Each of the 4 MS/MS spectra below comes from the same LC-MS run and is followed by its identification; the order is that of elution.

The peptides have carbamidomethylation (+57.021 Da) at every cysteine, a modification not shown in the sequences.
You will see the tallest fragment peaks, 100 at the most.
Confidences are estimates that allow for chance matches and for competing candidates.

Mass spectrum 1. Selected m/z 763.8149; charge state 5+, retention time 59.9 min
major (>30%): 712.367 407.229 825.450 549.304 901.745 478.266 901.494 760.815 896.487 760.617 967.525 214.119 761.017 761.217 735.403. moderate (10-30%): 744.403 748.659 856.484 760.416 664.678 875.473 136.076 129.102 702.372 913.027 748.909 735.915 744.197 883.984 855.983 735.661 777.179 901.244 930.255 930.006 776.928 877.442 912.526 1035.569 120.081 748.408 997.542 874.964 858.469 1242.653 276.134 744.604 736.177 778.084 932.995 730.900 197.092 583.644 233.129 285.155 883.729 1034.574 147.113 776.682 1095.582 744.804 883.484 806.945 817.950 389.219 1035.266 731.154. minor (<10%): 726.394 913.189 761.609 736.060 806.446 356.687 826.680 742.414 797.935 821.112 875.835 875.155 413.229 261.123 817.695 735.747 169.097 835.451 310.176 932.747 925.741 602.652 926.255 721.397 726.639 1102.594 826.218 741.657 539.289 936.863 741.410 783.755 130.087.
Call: VNATKAYEMALKKYHGWIVQKIFQAALYAAPYK (confidence 99%)
Modifications: none | Molecular formula: C182H276N44O44S | Monoisotopic mass: 3814.0433 Da | Error: -1.4 ppm | Bonds covered: 21 of 32 | Protein match: Glycolipid transfer protein (GLTP, Q9NZD2) | Residues: 126-158
Ions assigned:
120.081: Imm-F
129.102: y1-H2O
130.087: y1-NH3
136.076: Imm-Y
147.113: y1
169.097: AP internal
197.092: b2-NH3
214.119: b2
233.129: PY-CO internal
261.123: PY internal
276.134: FQ internal
285.155: b3
310.176: y2
356.687: y6(2+)
389.219: y3-H2O
407.229: y3
413.229: y7(2+)
478.266: y4
549.304: y5
583.644: b15(3+)
602.652: b16(3+)
664.678: b17(3+)
702.372: b18(3+)
712.367: y6
742.414: y13(2+)
760.416: prec-NH3(5+)
760.617: prec-NH3(5+) M+1
760.815: prec-NH3(5+) M+2
761.017: prec-NH3(5+) M+3
778.084: b20(3+)
797.935: y14-NH3(2+)
825.450: y7
855.983: y15(2+)
856.484: y15(2+) M+1
858.469: b22(3+)
874.964: b15(2+)
875.155: y22(3+)
875.473: b15(2+) M+1
877.442: b8
896.487: y8
912.526: y16(2+)
913.027: y16(2+) M+1
967.525: y9
997.542: b26(3+)
1095.582: y10
1102.594: b19(2+)
1242.653: y11

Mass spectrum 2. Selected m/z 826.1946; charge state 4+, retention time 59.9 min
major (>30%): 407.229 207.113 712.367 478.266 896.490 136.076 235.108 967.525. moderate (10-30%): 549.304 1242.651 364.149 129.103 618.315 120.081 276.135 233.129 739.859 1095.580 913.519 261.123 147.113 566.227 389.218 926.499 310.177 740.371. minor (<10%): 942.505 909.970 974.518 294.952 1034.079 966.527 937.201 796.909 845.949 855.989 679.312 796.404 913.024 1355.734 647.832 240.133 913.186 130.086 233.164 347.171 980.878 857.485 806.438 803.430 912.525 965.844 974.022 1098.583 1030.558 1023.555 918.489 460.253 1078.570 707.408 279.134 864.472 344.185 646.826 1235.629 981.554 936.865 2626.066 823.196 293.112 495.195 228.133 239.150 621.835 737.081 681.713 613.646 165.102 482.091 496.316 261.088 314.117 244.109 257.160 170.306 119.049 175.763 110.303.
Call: AYEMALKKYHGWIVQKIFQAALYAAPYK (confidence 99%)
Modifications: none | Molecular formula: C160H237N37O37S | Monoisotopic mass: 3300.7522 Da | Error: -0.9 ppm | Bonds covered: 22 of 27 | Protein match: Glycolipid transfer protein (GLTP, Q9NZD2) | Residues: 131-158
Ions assigned:
120.081: Imm-F
129.103: y1-H2O
130.086: y1-NH3
136.076: Imm-Y
147.113: y1
207.113: a2
228.133: VQ internal
233.129: PY-CO internal
235.108: b2
240.133: AAP internal
244.109: GW internal
257.160: QK internal
261.123: PY internal
276.135: FQ internal
293.112: YE internal
310.177: y2
347.171: FQA internal
364.149: b3
389.218: y3-H2O
407.229: y3
460.253: y4-H2O
478.266: y4
495.195: b4
549.304: y5
566.227: b5
618.315: b10(2+)
621.835: y11(2+)
646.826: b11(2+)
679.312: b6
712.367: y6
739.859: b12(2+)
796.404: b13(2+)
796.909: b13(2+) M+1
806.438: y14(2+)
845.949: b14(2+)
855.989: y15(2+)
896.490: y8
909.970: b15(2+)
912.525: y16(2+)
913.024: y16(2+) M+1
913.519: y16(2+) M+2
918.489: b23(3+)
965.844: b25(3+)
967.525: y9
974.022: b16(2+)
1030.558: b17(2+)
1034.079: y18(2+)
1078.570: y10-NH3
1095.580: y10
1235.629: b10
1242.651: y11
1355.734: y12

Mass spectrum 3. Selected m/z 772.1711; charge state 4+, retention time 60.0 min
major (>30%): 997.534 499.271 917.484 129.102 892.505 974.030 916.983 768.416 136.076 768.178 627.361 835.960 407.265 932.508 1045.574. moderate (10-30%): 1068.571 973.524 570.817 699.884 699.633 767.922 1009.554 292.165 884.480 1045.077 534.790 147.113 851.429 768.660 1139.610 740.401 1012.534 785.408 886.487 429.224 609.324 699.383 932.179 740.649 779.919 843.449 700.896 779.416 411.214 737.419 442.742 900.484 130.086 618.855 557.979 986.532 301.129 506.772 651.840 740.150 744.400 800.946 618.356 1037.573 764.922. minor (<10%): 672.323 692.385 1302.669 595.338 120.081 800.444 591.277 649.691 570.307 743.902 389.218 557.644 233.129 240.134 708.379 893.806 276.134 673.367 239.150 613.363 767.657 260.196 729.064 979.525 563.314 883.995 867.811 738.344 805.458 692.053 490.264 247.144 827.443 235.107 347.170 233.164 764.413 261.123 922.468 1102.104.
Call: KYHGWIVQKIFQAALYAAPYKSDFLK (confidence 99%)
Modifications: none | Molecular formula: C151H221N35O35 | Monoisotopic mass: 3084.6589 Da | Error: -1.2 ppm | Bonds covered: 23 of 25 | Protein match: Glycolipid transfer protein (GLTP, Q9NZD2) | Residues: 138-163
Ions assigned:
120.081: Imm-F
129.102: y1-H2O
130.086: y1-NH3
136.076: Imm-Y
147.113: y1
233.129: PY-CO internal
235.107: YA internal
240.134: AAP internal
260.196: y2
261.123: PY internal
276.134: FQ internal
292.165: b2
301.129: YH internal
347.170: FQA internal
389.218: IFQ internal
407.265: y3
411.214: b3-H2O
429.224: b3
442.742: b7(2+)
490.264: y8-H2O(2+)
499.271: y8(2+)
506.772: b8(2+)
534.790: y9(2+)
557.644: b14(3+)
557.979: b14(3+) M+1
570.307: y10(2+)
570.817: b9(2+)
591.277: PYKSD internal
595.338: b15(3+)
609.324: y5
618.356: b10-H2O(2+)
618.855: b10-H2O(2+) M+1
627.361: b10(2+)
649.691: b16(3+)
651.840: y11(2+)
672.323: b5
673.367: b17(3+)
692.053: y18(3+)
692.385: b11-NH3(2+)
699.383: y12-H2O(2+)
699.884: y12-H2O(2+) M+1
700.896: b11(2+)
708.379: y12(2+)
737.419: y6
738.344: PYKSDF internal
740.150: y25(4+)
740.401: y25(4+) M+1
740.649: y25(4+) M+2
743.902: y13(2+)
744.400: y13(2+) M+1
764.922: b12(2+)
767.922: prec-NH3(4+)
768.178: prec-NH3(4+) M+1
779.416: y14(2+)
779.919: y14(2+) M+1
785.408: b6
800.444: b13(2+)
800.946: b13(2+) M+1
805.458: y21(3+)
827.443: b14-NH3(2+)
835.960: b14(2+)
843.449: y15(2+)
883.995: b15-NH3(2+)
884.480: b7
886.487: y23(3+)
892.505: b15(2+)
893.806: b23(3+)
900.484: y7
916.983: y16(2+)
917.484: y16(2+) M+1
932.179: y24(3+)
932.508: y24(3+) M+1
973.524: y17(2+)
974.030: b16(2+)
979.525: y8-H2O
986.532: y25(3+)
997.534: y8
1009.554: b17(2+)
1012.534: b8
1037.573: y18(2+)
1045.077: b18(2+)
1045.574: b18(2+) M+1
1068.571: y9
1139.610: y10
1302.669: y11

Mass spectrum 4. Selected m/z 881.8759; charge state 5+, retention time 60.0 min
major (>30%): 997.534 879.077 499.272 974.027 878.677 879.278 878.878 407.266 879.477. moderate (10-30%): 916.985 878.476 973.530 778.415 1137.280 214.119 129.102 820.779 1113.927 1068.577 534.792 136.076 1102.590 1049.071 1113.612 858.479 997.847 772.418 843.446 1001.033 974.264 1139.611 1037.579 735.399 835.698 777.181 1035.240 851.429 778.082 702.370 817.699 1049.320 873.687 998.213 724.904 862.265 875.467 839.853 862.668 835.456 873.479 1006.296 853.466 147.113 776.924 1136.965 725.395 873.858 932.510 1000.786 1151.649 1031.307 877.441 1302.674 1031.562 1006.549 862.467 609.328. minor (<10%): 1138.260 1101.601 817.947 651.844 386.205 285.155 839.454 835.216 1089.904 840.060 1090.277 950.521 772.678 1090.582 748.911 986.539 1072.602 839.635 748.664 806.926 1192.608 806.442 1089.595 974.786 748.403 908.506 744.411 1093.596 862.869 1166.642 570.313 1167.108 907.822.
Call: VNATKAYEMALKKYHGWIVQKIFQAALYAAPYKSDFLK (confidence 99%)
Modifications: none | Molecular formula: C210H318N50O52S | Monoisotopic mass: 4404.3497 Da | Error: -1.5 ppm | Bonds covered: 21 of 37 | Protein match: Glycolipid transfer protein (GLTP, Q9NZD2) | Residues: 126-163
Ions assigned:
129.102: y1-H2O
136.076: Imm-Y
147.113: y1
214.119: b2
285.155: b3
386.205: b4
407.266: y3
499.272: y8(2+)
534.792: y9(2+)
570.313: y10(2+)
609.328: y5
651.844: y11(2+)
702.370: b18(3+)
724.904: b13(2+)
735.399: b19(3+)
748.403: b7
778.082: b20(3+)
778.415: b20(3+) M+1
806.442: b14(2+)
820.779: b21(3+)
843.446: y15(2+)
858.479: b22(3+)
877.441: b8
878.476: prec-NH3(5+)
878.677: prec-NH3(5+) M+1
878.878: prec-NH3(5+) M+2
879.077: prec-NH3(5+) M+3
916.985: y16(2+)
973.530: y17(2+)
974.027: y17(2+) M+1
986.539: y25(3+)
997.534: y8
1035.240: b27(3+)
1037.579: y18(2+)
1068.577: y9
1089.595: b28(3+)
1093.596: b19-H2O(2+)
1101.601: y19(2+)
1102.590: b19(2+)
1136.965: b30(3+)
1139.611: y10
1192.608: b11
1302.674: y11

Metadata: organism=Homo sapiens. Protease: trypsin. The peptide ions were fragmented by HCD.